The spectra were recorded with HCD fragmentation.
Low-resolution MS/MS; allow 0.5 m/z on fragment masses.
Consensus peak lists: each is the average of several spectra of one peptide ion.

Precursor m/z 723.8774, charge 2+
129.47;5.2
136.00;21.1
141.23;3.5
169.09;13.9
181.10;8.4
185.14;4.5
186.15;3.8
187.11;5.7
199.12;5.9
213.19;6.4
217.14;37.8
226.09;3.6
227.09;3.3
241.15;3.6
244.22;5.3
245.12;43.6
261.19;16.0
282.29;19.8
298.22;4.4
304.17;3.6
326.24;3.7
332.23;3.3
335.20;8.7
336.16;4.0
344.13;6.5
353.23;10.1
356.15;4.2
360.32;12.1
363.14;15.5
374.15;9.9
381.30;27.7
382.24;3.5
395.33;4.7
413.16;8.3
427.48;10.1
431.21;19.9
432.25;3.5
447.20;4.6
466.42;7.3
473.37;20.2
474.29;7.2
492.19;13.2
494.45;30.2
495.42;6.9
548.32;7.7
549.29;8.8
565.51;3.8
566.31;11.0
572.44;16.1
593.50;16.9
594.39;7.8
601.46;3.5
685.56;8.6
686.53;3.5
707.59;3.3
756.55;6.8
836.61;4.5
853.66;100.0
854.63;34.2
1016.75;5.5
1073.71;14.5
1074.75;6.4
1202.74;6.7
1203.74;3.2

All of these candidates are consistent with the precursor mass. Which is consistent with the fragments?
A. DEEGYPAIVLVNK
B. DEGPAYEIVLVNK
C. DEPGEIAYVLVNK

The peptide is DEEGYPAIVLVNK (A).

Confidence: near certain, 99%
Peak identities:
  261.19 y2
  360.32 y3
  473.37 y4
  572.44 y5
  685.56 y6
  756.55 y7
  853.66 y8
  427.48 y8^2+
  1016.75 y9
  1073.71 y10
  1202.74 y11
  245.12 b2
  374.15 b3
  431.21 b4
  244.22 y2-NH3
  836.61 y8-NH3
  356.15 b3-H2O
  413.16 b4-H2O
  217.14 a2
  566.31 a5
  136.00 Imm-Y
  432.25 b4 isotope
  474.29 y4 isotope
  686.53 y6 isotope
  854.63 y8 isotope
  1074.75 y10 isotope
  1203.74 y11 isotope